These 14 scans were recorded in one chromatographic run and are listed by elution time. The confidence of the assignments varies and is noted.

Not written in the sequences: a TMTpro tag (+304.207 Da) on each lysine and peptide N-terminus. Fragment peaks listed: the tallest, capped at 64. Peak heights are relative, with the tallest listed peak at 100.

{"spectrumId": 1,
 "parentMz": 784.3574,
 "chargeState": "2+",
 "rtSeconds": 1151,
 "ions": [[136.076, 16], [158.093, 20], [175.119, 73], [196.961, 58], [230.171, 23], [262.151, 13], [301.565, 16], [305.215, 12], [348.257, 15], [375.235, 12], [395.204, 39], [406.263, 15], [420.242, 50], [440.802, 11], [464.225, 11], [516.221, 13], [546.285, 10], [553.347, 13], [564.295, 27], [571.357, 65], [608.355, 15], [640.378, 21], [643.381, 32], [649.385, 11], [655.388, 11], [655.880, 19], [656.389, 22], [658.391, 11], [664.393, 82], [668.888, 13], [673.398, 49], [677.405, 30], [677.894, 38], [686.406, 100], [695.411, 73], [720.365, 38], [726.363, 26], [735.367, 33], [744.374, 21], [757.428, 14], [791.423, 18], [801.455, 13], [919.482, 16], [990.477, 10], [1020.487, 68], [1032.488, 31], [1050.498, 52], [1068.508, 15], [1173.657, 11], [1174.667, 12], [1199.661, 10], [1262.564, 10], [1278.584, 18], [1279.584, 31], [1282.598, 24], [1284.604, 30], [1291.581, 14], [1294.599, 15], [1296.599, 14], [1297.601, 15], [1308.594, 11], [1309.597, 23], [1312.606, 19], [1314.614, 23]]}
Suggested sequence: DGSLNQSS(+79.97)GYR
Confidence: very likely, 95%
Close rivals: none close
Backbone bonds with an ion: 6 of 10
Assigned peaks:
mz,ion
175.119,y1
395.204,y3
420.242,b1
564.295,b3
791.423,b5
919.482,b6
158.093,y1-NH3
464.225,y4-H3PO4
1050.498,y10-H3PO4
546.285,b3-H2O
735.367,p-H3PO4^2
136.076,imm(Y)
305.215,whole tag

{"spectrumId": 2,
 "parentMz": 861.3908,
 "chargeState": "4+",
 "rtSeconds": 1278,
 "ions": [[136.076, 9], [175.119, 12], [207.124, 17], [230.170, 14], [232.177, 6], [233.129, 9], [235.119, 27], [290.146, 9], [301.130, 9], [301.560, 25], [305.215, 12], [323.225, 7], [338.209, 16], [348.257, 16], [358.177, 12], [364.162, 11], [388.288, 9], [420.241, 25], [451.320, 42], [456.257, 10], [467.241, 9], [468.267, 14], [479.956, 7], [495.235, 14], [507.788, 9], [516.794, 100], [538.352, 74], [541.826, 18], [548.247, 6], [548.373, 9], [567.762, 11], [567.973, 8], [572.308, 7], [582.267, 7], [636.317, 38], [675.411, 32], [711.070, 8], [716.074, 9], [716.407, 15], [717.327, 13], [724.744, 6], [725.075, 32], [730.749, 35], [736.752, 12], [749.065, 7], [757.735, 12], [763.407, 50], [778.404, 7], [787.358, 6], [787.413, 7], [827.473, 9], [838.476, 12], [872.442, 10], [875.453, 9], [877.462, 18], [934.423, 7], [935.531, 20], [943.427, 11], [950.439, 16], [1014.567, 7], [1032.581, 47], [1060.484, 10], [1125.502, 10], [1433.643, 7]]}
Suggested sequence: DTDSTGS(+79.97)PDRDGM(+15.99)QPSPHEPPYHSK
Confidence: toss-up, 60%
Close rivals: DTDS(+79.97)TGSPDRDGM(+15.99)QPSPHEPPYHSK (long shot, 15%); DTDST(+79.97)GSPDRDGM(+15.99)QPSPHEPPYHSK (long shot, 10%)
Too few site-determining ions to place the modification firmly.
Assigned peaks (first sequence):
mz,ion
451.320,y1
538.352,y2
675.411,y3
338.209,y3^2
838.476,y4
935.531,y5
468.267,y5^2
1032.581,y6
516.794,y6^2
420.241,b1
636.317,b3
1014.567,y6-H2O
507.788,y6-H2O^2
572.308,y7-H2O^2
950.439,b7-H3PO4
1433.643,b11-H3PO4
717.327,b11-H3PO4^2
207.124,internal PH-CO
235.119,internal PH
301.130,internal YH
358.177,internal PPY
364.162,internal PHE
495.235,internal PPYH
548.247,internal PSPHE
582.267,internal PPYHS
136.076,imm(Y)
305.215,whole tag

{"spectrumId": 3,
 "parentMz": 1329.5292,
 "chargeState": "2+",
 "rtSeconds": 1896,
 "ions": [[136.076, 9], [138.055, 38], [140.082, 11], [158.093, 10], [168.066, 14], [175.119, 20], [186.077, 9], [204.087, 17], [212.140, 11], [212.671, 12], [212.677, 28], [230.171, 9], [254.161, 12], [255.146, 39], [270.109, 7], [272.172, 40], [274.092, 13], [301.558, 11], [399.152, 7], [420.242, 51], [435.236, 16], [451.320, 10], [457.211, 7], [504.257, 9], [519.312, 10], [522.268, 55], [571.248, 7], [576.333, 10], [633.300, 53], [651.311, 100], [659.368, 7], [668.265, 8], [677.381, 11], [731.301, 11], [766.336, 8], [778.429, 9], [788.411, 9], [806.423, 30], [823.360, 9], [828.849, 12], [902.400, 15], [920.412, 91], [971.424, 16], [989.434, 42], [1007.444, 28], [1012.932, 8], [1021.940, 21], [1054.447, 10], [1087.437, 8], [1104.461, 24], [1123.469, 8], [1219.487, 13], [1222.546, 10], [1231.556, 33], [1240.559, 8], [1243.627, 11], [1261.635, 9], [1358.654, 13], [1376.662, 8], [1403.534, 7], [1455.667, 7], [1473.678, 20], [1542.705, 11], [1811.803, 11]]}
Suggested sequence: DVGTEPRS(+79.97)DDDS(+79.97)PGDESYPR
Confidence: near certain, 99%
Close rivals: none close
Backbone bonds with an ion: 13 of 19
Assigned peaks:
mz,ion
175.119,y1
272.172,y2
435.236,y3
522.268,y4
651.311,y5
766.336,y6
823.360,y7
920.412,y8
420.242,b1
519.312,b2
576.333,b3
677.381,b4
806.423,b5
158.093,y1-NH3
254.161,y2-H2O
255.146,y2-NH3
504.257,y4-H2O
633.300,y5-H2O
902.400,y8-H2O
989.434,y9-H3PO4
1104.461,y10-H3PO4
1219.487,y11-H3PO4
659.368,b4-H2O
788.411,b5-H2O
1243.627,b9-H3PO4
1358.654,b10-H3PO4
1473.678,b11-H3PO4
778.429,a5
270.109,internal PGD
399.152,internal PGDE
136.076,imm(Y)

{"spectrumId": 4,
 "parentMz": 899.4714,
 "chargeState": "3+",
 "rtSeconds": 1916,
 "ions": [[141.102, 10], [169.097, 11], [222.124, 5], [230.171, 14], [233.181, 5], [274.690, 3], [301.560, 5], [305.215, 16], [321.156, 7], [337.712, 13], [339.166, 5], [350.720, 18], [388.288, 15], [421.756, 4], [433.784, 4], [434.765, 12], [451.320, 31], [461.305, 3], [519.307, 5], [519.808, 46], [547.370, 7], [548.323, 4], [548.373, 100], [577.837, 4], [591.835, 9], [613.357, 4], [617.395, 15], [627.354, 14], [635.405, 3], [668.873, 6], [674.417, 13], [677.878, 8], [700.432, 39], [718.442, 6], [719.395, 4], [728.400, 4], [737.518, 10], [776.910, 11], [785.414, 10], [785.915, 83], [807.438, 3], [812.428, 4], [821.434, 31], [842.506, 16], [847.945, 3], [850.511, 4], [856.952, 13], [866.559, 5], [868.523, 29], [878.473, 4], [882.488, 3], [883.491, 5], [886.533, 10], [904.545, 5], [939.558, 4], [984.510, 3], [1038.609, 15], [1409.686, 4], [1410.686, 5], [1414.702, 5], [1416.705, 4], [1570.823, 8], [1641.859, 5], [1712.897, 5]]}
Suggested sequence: KEGDGSATTDAAPATS(+79.97)PK
Confidence: likely, 75%
Close rivals: KEGDGSATTDAAPAT(+79.97)SPK (long shot, 25%)
Too few site-determining ions to place the modification firmly.
Assigned peaks (first sequence):
mz,ion
451.320,y1
548.373,y2
274.690,y2^2
984.510,y6
737.518,b1
866.559,b2
433.784,b2^2
1038.609,b4
519.808,b4^2
548.323,b5^2
591.835,b6^2
627.354,b7^2
677.878,b8^2
728.400,b9^2
1570.823,b10
785.915,b10^2
1641.859,b11
821.434,b11^2
1712.897,b12
856.952,b12^2
617.395,y3-H3PO4
718.442,y4-H3PO4
886.533,y6-H3PO4
668.873,b8-H2O^2
719.395,b9-H2O^2
776.910,b10-H2O^2
812.428,b11-H2O^2
847.945,b12-H2O^2
141.102,internal AP-CO
169.097,internal AP
305.215,whole tag

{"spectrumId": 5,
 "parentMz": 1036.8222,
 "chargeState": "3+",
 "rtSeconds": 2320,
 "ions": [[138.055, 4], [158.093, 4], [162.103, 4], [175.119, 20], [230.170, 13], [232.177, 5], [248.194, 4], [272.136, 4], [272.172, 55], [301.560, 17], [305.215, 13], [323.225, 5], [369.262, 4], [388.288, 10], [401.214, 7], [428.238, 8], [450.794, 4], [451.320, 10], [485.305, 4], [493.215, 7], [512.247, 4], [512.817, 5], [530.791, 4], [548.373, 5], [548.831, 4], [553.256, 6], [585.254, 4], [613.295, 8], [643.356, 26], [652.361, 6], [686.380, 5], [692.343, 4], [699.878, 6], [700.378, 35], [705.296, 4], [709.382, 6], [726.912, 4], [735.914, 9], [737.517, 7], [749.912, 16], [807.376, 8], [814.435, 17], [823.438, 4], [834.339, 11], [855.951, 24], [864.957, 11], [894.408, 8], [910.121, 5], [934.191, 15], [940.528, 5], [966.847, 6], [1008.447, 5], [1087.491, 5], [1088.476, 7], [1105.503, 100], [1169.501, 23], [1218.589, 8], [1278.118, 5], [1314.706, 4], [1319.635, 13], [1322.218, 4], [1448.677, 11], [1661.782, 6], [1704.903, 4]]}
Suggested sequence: KYS(+79.97)NSDNVETIPNSGHM(+15.99)EEPR
Confidence: very likely, 85%
Close rivals: KYSNS(+79.97)DNVETIPNSGHM(+15.99)EEPR (long shot, 10%)
Too few site-determining ions to place the modification firmly.
Backbone bonds with an ion: 7 of 20
Assigned peaks (first sequence):
mz,ion
175.119,y1
272.172,y2
401.214,y3
1169.501,y10
585.254,y10^2
737.517,b1
369.262,b1^2
450.794,b2^2
692.343,b6^2
158.093,y1-NH3
512.247,y4-H2O
613.295,y5-CH4SO
807.376,y7-CH4SO
894.408,y8-CH4SO
1008.447,y9-CH4SO
1105.503,y10-CH4SO
553.256,y10-CH4SO^2
1218.589,y11-CH4SO
1319.635,y12-CH4SO
1448.677,y13-CH4SO
1661.782,y15-CH4SO
485.305,b3-H3PO4^2
643.356,b6-H3PO4^2
700.378,b7-H3PO4^2
749.912,b8-H3PO4^2
814.435,b9-H3PO4^2
864.957,b10-H3PO4^2
493.215,internal PNSGH
305.215,whole tag

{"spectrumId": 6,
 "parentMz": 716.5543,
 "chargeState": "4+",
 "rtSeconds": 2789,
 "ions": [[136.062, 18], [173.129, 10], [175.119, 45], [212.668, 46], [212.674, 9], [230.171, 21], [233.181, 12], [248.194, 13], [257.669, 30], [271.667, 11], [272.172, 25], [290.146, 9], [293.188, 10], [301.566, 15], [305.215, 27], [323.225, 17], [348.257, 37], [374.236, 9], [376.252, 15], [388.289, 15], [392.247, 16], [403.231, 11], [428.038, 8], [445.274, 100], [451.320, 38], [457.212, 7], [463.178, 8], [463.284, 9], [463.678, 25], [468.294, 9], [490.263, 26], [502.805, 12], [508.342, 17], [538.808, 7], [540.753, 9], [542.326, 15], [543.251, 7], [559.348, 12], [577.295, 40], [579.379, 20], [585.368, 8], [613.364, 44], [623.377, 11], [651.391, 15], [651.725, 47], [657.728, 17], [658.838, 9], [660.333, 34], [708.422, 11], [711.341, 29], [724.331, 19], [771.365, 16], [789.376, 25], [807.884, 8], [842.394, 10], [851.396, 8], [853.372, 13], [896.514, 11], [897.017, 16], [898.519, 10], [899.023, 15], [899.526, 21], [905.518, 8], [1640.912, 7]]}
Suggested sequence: AS(+79.97)PALGSGHHDGSGDS(+79.97)LEM(+15.99)SSLDR
Confidence: toss-up, 50%
Close rivals: AS(+79.97)PALGSGHHDGS(+79.97)GDSLEM(+15.99)SSLDR (toss-up, 45%); AS(+79.97)PALGS(+79.97)GHHDGSGDSLEM(+15.99)SSLDR (long shot, 5%)
Too few site-determining ions to place the modification firmly.
Assigned peaks (first sequence):
mz,ion
175.119,y1
290.146,y2
403.231,y3
490.263,y4
577.295,y5
724.331,y6
853.372,y7
376.252,b1
543.251,b2
711.341,b4
660.333,y6-CH4SO
789.376,y7-CH4SO
445.274,b2-H3PO4
542.326,b3-H3PO4
613.364,b4-H3PO4
658.838,b11-H3PO4^2
348.257,a1
305.215,whole tag

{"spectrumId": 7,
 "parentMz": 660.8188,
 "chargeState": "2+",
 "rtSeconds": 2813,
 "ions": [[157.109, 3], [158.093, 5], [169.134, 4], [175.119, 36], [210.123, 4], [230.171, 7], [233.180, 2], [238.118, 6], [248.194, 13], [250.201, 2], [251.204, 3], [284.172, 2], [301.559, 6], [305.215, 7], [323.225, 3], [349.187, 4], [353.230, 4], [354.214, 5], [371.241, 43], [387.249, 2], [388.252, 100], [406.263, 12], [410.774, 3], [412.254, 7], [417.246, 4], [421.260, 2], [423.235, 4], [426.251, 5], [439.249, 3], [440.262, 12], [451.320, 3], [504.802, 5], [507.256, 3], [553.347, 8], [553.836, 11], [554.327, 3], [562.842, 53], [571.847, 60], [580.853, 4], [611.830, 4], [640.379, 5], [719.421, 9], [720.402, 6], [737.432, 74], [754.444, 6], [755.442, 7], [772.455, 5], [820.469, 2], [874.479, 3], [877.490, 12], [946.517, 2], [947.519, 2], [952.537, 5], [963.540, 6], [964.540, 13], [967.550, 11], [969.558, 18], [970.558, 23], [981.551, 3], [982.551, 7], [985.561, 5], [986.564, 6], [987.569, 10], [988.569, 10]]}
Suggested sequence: T(+79.97)PSIS(+79.97)PVR
Confidence: near certain, 98%
Close rivals: none close
Backbone bonds with an ion: 2 of 7
Assigned peaks:
mz,ion
175.119,y1
371.241,y3
157.109,y1-H2O
158.093,y1-NH3
353.230,y3-H2O
354.214,y3-NH3
440.262,y4-H3PO4
553.347,y5-H3PO4
640.379,y6-H3PO4
737.432,y7-H3PO4
611.830,p-H3PO4^2
305.215,whole tag

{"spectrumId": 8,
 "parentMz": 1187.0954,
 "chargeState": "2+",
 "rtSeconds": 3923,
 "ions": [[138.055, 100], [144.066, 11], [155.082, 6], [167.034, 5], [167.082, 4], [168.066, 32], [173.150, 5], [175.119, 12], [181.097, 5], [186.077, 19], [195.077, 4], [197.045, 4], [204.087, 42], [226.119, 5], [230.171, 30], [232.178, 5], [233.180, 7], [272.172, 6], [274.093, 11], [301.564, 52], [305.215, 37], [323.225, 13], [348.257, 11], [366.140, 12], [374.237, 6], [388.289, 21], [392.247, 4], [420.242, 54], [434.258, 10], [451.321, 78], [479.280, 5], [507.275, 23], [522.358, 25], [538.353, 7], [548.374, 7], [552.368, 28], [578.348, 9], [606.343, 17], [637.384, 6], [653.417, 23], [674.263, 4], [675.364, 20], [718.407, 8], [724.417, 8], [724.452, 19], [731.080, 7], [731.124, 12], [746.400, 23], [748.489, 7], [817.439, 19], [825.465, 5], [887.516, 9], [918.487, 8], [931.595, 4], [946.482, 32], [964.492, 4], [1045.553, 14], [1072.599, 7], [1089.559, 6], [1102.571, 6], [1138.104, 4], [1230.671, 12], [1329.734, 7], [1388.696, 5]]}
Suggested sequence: DSVS(+79.97)AAEVGTGQYATTK
Confidence: near certain, 99%
Close rivals: none close
Backbone bonds with an ion: 11 of 16
Assigned peaks:
mz,ion
451.321,y1
552.368,y2
653.417,y3
724.452,y4
887.516,y5
1072.599,y7
1230.671,y9
1329.734,y10
420.242,b1
507.275,b2
606.343,b3
675.364,b4-H3PO4
746.400,b5-H3PO4
817.439,b6-H3PO4
946.482,b7-H3PO4
1045.553,b8-H3PO4
1102.571,b9-H3PO4
1388.696,b12-H3PO4
392.247,a1
479.280,a2
578.348,a3
1138.104,p-H3PO4^2
305.215,whole tag

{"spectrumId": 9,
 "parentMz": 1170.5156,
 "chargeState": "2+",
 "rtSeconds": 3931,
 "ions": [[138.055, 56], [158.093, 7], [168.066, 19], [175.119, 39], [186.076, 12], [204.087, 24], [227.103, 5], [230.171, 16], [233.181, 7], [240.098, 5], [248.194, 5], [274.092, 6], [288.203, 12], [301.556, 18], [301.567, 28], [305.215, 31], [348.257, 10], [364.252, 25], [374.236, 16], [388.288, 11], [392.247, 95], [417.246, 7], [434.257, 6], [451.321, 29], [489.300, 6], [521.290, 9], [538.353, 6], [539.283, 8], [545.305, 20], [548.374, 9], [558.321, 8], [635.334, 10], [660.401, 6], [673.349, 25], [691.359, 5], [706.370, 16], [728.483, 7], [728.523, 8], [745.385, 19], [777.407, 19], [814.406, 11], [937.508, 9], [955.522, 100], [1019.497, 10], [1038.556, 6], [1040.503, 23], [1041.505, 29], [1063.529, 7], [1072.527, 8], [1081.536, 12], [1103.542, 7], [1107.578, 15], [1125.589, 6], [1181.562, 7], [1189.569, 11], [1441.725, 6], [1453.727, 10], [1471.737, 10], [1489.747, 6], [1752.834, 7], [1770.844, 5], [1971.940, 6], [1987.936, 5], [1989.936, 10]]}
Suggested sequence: SPS(+79.97)DSSTAST(+79.97)PIAEQIER
Confidence: toss-up, 45%
Close rivals: SPSDS(+79.97)STAST(+79.97)PIAEQIER (long shot, 20%); SPSDSS(+79.97)TAST(+79.97)PIAEQIER (long shot, 10%); S(+79.97)PSDSSTAST(+79.97)PIAEQIER (long shot, 5%); other (long shot, 20%)
Too few site-determining ions to place the modification firmly.
Assigned peaks (first sequence):
mz,ion
175.119,y1
417.246,y3
545.305,y4
745.385,y6
955.522,y8
392.247,b1
489.300,b2
158.093,y1-NH3
937.508,y8-H2O
1038.556,y9-H3PO4
1125.589,y10-H3PO4
1471.737,y14-H3PO4
558.321,b3-H3PO4
673.349,b4-H3PO4
1019.497,b8-H3PO4
364.252,a1
539.283,internal PIAEQ
305.215,whole tag

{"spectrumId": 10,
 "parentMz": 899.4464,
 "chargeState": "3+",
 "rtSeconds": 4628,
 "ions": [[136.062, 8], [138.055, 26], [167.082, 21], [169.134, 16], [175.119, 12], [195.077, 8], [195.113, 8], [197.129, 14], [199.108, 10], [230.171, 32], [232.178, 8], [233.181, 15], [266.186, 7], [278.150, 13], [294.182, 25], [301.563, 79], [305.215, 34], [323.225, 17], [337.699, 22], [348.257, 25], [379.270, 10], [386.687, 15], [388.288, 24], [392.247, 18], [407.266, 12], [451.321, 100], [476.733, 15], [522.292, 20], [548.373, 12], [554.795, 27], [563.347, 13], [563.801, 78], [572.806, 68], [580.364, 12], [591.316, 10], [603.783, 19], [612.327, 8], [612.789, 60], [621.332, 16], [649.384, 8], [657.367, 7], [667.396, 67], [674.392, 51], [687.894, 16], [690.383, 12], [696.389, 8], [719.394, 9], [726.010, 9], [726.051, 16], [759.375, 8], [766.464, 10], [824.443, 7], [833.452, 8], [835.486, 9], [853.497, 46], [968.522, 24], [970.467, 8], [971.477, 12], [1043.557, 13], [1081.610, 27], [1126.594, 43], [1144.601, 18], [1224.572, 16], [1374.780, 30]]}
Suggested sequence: SGRS(+79.97)PTGNT(+79.97)PPVIDSVSEK
Confidence: very likely, 90%
Close rivals: none close
Backbone bonds with an ion: 11 of 18
Assigned peaks:
mz,ion
451.321,y1
580.364,y2
667.396,y3
766.464,y4
853.497,y5
968.522,y6
1081.610,y7
1374.780,y10
687.894,y10^2
392.247,b1
386.687,b4^2
970.467,b6
649.384,y3-H2O
835.486,y5-H2O
294.182,b3-H2O^2
674.392,b4-H3PO4
337.699,b4-H3PO4^2
476.733,b6-H2O^2
1043.557,b8-H3PO4
1224.572,b9-H3PO4
612.789,b9-H3PO4^2
759.375,b12-H3PO4^2
169.134,internal PV-CO
195.113,internal PP
197.129,internal PV
199.108,internal PT
407.266,internal PPVI
522.292,internal PPVID
305.215,whole tag

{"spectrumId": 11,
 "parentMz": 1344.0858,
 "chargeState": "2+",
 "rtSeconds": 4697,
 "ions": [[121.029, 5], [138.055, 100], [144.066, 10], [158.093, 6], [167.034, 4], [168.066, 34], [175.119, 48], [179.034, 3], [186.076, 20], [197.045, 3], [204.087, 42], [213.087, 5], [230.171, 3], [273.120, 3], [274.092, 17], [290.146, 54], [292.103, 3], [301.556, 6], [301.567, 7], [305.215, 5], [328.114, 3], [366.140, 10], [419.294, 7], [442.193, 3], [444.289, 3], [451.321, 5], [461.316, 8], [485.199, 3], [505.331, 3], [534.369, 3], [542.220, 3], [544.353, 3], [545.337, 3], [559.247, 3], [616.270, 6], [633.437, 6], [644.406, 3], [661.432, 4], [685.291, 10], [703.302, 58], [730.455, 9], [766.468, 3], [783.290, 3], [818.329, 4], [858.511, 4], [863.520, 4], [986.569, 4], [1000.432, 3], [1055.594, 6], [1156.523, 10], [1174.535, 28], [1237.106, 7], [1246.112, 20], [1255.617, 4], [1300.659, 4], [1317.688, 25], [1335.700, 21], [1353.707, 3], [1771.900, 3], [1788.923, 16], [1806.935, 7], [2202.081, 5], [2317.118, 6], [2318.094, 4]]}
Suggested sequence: RTVS(+79.97)QQSFDGVS(+79.97)LDSGGPDDR
Confidence: very likely, 90%
Close rivals: RTVS(+79.97)QQS(+79.97)FDGVSLDSGGPDDR (long shot, 5%)
Too few site-determining ions to place the modification firmly.
Backbone bonds with an ion: 8 of 20
Assigned peaks (first sequence):
mz,ion
175.119,y1
290.146,y2
559.247,y5
616.270,y6
703.302,y7
818.329,y8
461.316,b1
661.432,b3
158.093,y1-NH3
273.120,y2-NH3
485.199,y4-NH3
542.220,y5-NH3
685.291,y7-H2O
1000.432,y10-H3PO4
1156.523,y12-H3PO4
544.353,b2-H2O
545.337,b2-NH3
644.406,b3-NH3
730.455,b4-H3PO4
858.511,b5-H3PO4
986.569,b6-H3PO4
1335.700,b9-H3PO4
534.369,a2
633.437,a3
328.114,internal PDD
305.215,whole tag

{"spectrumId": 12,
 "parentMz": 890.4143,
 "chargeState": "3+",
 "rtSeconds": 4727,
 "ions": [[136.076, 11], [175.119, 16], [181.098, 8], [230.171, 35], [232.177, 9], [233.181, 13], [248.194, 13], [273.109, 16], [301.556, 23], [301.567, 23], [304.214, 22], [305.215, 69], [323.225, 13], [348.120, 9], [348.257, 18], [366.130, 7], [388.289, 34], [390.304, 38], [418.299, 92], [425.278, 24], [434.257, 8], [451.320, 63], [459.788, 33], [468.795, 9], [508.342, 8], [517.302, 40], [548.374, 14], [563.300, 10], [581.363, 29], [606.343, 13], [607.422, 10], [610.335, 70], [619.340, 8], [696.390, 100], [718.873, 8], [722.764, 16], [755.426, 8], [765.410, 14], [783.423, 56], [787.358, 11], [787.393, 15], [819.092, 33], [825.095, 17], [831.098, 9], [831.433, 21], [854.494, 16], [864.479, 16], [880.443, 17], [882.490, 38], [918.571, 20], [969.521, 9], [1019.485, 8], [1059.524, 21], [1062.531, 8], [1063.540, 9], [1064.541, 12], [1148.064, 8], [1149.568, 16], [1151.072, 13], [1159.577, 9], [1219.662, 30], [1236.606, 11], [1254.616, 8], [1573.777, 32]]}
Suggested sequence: LYDSVSS(+79.97)TDGEDS(+79.97)LERK
Confidence: likely, 65%
Close rivals: LYDSVSST(+79.97)DGEDS(+79.97)LERK (long shot, 30%)
Too few site-determining ions to place the modification firmly.
Assigned peaks (first sequence):
mz,ion
451.320,y1
607.422,y2
304.214,y2^2
425.278,y4^2
418.299,b1
581.363,b2
696.390,b3
783.423,b4
882.490,b5
969.521,b6
918.571,y5-H3PO4
459.788,y5-H3PO4^2
517.302,y6-H3PO4^2
1219.662,y8-H3PO4
610.335,y8-H3PO4^2
765.410,b4-H2O
864.479,b5-H2O
1254.616,b9-H3PO4
390.304,a1
755.426,a4
854.494,a5
348.120,internal YDS-H2O
366.130,internal YDS
136.076,imm(Y)
305.215,whole tag

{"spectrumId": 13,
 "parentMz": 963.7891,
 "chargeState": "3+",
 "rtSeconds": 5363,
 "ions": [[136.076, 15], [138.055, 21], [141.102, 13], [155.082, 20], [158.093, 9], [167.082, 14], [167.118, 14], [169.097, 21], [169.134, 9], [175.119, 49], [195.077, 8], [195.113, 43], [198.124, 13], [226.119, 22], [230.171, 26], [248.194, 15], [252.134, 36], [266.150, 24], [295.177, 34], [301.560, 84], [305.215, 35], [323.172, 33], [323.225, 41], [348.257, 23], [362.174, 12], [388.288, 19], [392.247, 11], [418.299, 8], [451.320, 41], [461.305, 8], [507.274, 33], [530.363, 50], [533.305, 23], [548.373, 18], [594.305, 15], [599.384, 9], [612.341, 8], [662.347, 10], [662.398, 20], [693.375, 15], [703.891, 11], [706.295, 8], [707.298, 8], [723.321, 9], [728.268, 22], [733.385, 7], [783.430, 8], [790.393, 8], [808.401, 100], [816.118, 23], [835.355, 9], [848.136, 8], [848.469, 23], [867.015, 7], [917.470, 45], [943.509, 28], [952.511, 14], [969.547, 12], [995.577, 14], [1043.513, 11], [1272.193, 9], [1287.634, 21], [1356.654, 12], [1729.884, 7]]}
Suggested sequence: SDSVDPKS(+79.97)PFGS(+79.97)PSAEALSSR
Confidence: near certain, 99%
Close rivals: none close
Backbone bonds with an ion: 10 of 20
Assigned peaks:
mz,ion
175.119,y1
533.305,y5
662.347,y6
733.385,y7
917.470,y9
392.247,b1
507.274,b2
594.305,b3
693.375,b4
808.401,b5
158.093,y1-NH3
1043.513,y11-H3PO4
1287.634,y13-H3PO4
790.393,b5-H2O
703.891,b8-H3PO4^2
305.215,whole tag

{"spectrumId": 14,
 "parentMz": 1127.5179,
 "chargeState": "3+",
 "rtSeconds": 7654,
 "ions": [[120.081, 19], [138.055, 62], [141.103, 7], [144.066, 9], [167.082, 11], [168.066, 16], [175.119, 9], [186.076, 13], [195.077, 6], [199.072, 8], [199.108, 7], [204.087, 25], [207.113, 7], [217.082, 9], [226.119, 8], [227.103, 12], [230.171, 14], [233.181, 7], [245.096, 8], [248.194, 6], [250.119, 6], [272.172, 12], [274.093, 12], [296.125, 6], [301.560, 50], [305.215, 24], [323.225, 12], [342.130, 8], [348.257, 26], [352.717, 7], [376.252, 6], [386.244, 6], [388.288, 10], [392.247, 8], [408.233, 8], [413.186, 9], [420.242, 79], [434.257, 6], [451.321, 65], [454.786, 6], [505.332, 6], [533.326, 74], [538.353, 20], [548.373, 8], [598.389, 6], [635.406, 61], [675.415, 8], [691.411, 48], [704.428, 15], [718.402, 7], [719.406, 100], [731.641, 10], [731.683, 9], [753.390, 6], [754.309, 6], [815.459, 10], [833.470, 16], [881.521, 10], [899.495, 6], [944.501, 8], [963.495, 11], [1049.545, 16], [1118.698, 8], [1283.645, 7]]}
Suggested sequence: DLWPM(+15.99)VS(+79.97)PEDTQSLSFSEES(+79.97)PSK
Confidence: very likely, 95%
Close rivals: none close
Backbone bonds with an ion: 7 of 22
Assigned peaks:
mz,ion
451.321,y1
538.353,y2
635.406,y3
420.242,b1
533.326,b2
719.406,b3
963.495,b5
704.428,y4-H3PO4
352.717,y4-H3PO4^2
833.470,y5-H3PO4
1049.545,y7-H3PO4
1283.645,y9-H3PO4
899.495,b5-CH4SO
392.247,a1
505.332,a2
691.411,a3
199.072,internal DT-H2O
199.108,internal PE-CO
217.082,internal DT
227.103,internal PE
245.096,internal PM(+15.99)
342.130,internal PED
120.081,imm(F)
305.215,whole tag

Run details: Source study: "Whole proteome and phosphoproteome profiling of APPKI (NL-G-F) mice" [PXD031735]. Species of origin: Mus musculus. Peptides were generated by digestion with trypsin. Spectra were acquired by HCD fragmentation; the instrument was Q Exactive HF.